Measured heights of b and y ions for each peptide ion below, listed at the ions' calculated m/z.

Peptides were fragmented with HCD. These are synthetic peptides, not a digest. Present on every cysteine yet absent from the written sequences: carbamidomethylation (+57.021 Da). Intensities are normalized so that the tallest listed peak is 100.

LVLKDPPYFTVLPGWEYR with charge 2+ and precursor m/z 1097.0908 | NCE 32
175.119 -> 3 y1
213.160 -> 28 b2
326.244 -> 4 b3
338.182 -> 10 y2
467.225 -> 2 y3
569.366 -> 40 b5
666.419 -> 4 b6
807.378 -> 38 y6
812.912 -> 95 y13 2+
920.462 -> 15 y7
934.473 -> 4 y15 2+
1019.531 -> 4 y8
1120.579 -> 14 y9
1267.647 -> 12 y10
1430.710 -> 5 y11
1527.763 -> 24 y12
1624.816 -> 100 y13
1739.843 -> 13 y14

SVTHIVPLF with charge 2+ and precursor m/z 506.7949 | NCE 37
166.086 -> 98 y1
187.108 -> 3 b2
269.653 -> 2 b5 2+
279.170 -> 14 y2
319.187 -> 4 b6 2+
367.713 -> 5 b7 2+
376.223 -> 13 y3
425.214 -> 84 b4
538.298 -> 100 b5
637.367 -> 97 b6
734.420 -> 7 b7
847.504 -> 4 b8

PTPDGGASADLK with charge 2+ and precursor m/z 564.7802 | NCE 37
147.113 -> 29 y1
199.108 -> 68 b2
260.197 -> 78 y2
375.224 -> 15 y3
411.187 -> 2 b4
446.261 -> 12 y4
465.730 -> 80 y10 2+
516.254 -> 9 y11 2+
533.293 -> 27 y5
604.330 -> 11 y6
661.352 -> 14 y7
718.373 -> 87 y8
833.400 -> 83 y9
869.364 -> 3 b10
930.453 -> 100 y10
1031.500 -> 7 y11

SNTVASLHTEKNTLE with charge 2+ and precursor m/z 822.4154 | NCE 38
148.060 -> 10 y1
202.082 -> 100 b2
261.145 -> 15 y2
303.130 -> 84 b3
402.198 -> 9 b4
473.235 -> 13 b5
486.243 -> 3 y8 2+
560.267 -> 3 b6
604.330 -> 10 y5
733.373 -> 6 y6
810.410 -> 9 b8
834.420 -> 7 y7
911.458 -> 6 b9
971.479 -> 11 y8
1040.501 -> 3 b10
1084.563 -> 3 y9
1168.596 -> 3 b11
1171.595 -> 5 y10
1242.632 -> 7 y11
1442.749 -> 2 y13

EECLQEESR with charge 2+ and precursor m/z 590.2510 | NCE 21
175.119 -> 7 y1
259.092 -> 19 b2
262.151 -> 30 y2
381.193 -> 2 y6 2+
391.194 -> 38 y3
419.123 -> 14 b3
461.208 -> 52 y7 2+
520.236 -> 90 y4
525.730 -> 3 y8 2+
532.207 -> 7 b4
648.295 -> 100 y5
660.266 -> 7 b5
761.379 -> 37 y6
789.308 -> 3 b6
918.351 -> 2 b7
921.409 -> 36 y7

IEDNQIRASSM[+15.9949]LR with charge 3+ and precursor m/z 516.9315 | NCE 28
243.134 -> 12 b2
418.724 -> 3 y7 2+
475.266 -> 3 y8 2+
539.295 -> 3 y9 2+
596.317 -> 14 y10 2+
653.830 -> 90 y11 2+
680.340 -> 1 y6
718.352 -> 100 y12 2+

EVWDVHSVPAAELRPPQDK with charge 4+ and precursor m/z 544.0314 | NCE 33
147.113 -> 11 y1
229.118 -> 6 b2
244.129 -> 1 y4 2+
262.140 -> 11 y2
407.891 -> 26 y11 3+
427.248 -> 22 y7 2+
487.251 -> 3 y4
491.769 -> 3 y8 2+
515.611 -> 32 y14 3+
527.288 -> 15 y9 2+
548.634 -> 11 y15 3+
562.807 -> 19 y10 2+
584.304 -> 29 y5
586.976 -> 20 y16 3+
611.333 -> 100 y11 2+
649.002 -> 28 y17 3+
660.867 -> 8 y12 2+
704.383 -> 15 y13 2+
740.405 -> 10 y6
772.913 -> 10 y14 2+
822.447 -> 2 y15 2+
853.489 -> 11 y7
982.532 -> 6 y8
1053.569 -> 13 y9
1124.606 -> 9 y10
1221.659 -> 12 y11

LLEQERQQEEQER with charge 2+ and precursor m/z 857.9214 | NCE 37
175.119 -> 100 y1
227.175 -> 59 b2
304.162 -> 17 y2
356.218 -> 14 b3
432.220 -> 49 y3
484.277 -> 5 b4
551.765 -> 57 y8 2+
561.263 -> 45 y4
577.794 -> 2 b9 2+
613.319 -> 2 b5
616.287 -> 10 y9 2+
680.316 -> 56 y10 2+
690.305 -> 29 y5
744.837 -> 14 y11 2+
769.420 -> 26 b6
818.364 -> 32 y6
897.479 -> 11 b7
946.422 -> 45 y7
1025.537 -> 16 b8
1154.580 -> 32 b9
1283.623 -> 44 b10
1411.681 -> 13 b11
1540.724 -> 23 b12

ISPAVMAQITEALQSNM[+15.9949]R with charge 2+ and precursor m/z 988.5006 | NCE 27
175.119 -> 6 y1
201.123 -> 4 b2
369.213 -> 17 b4
436.197 -> 8 y3
468.282 -> 29 b5
523.229 -> 34 y4
599.322 -> 27 b6
651.288 -> 38 y5
670.359 -> 19 b7
764.372 -> 34 y6
798.418 -> 27 b8
835.409 -> 26 y7
888.443 -> 100 y16 2+
911.502 -> 25 b9
931.959 -> 6 y17 2+
964.452 -> 30 y8
1065.499 -> 94 y9
1178.583 -> 62 y10
1306.642 -> 52 y11
1377.679 -> 59 y12
1508.720 -> 65 y13
1607.788 -> 8 y14

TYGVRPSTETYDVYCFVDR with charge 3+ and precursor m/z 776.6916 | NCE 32
175.119 -> 45 y1
265.118 -> 20 b2
290.146 -> 8 y2
322.140 -> 8 b3
389.214 -> 15 y3
496.246 -> 4 b9 2+
536.283 -> 38 y4
577.309 -> 15 b5
685.815 -> 7 b12 2+
696.313 -> 60 y5
859.377 -> 100 y6
862.442 -> 7 b8
958.445 -> 30 y7
991.484 -> 36 b9
1073.472 -> 40 y8
1092.532 -> 22 b10
1236.535 -> 7 y9
1370.622 -> 37 b12

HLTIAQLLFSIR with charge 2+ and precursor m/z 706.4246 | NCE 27
175.119 -> 15 y1
251.150 -> 69 b2
352.198 -> 12 b3
536.319 -> 27 b5
748.472 -> 8 y6
876.530 -> 12 y7
947.567 -> 27 y8
1060.651 -> 19 y9
1161.699 -> 100 y10
1274.783 -> 19 y11

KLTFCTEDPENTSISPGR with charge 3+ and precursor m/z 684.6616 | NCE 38
165.100 -> 7 y3 2+
175.119 -> 18 y1
232.140 -> 3 y2
242.186 -> 10 b2
329.193 -> 48 y3
343.234 -> 15 b3
416.225 -> 100 y4
490.302 -> 12 b4
529.309 -> 66 y5
616.341 -> 99 y6
650.333 -> 10 b5
717.389 -> 42 y7
751.381 -> 8 b6
831.432 -> 47 y8
880.423 -> 10 b7
960.474 -> 13 y9
995.450 -> 76 b8
1057.527 -> 9 y10
1221.546 -> 11 b10

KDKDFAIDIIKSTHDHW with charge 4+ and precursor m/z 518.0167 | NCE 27
205.097 -> 45 y1
244.129 -> 5 b2
317.663 -> 5 b5 2+
342.156 -> 14 y2
353.182 -> 14 b6 2+
387.217 -> 23 b10 3+
391.664 -> 5 y6 2+
409.724 -> 14 b7 2+
417.875 -> 5 y10 3+
455.570 -> 18 y11 3+
455.712 -> 9 y7 2+
467.237 -> 18 b8 2+
512.254 -> 27 y8 2+
523.779 -> 5 b9 2+
568.796 -> 27 y9 2+
576.637 -> 5 b15 3+
609.313 -> 5 y15 3+
622.323 -> 14 b16 3+
626.309 -> 100 y10 2+
634.320 -> 5 b5
647.655 -> 14 y16 3+
682.852 -> 41 y11 2+
705.357 -> 23 b6
718.370 -> 9 y12 2+
782.322 -> 14 y6
910.417 -> 9 y7
933.468 -> 5 b8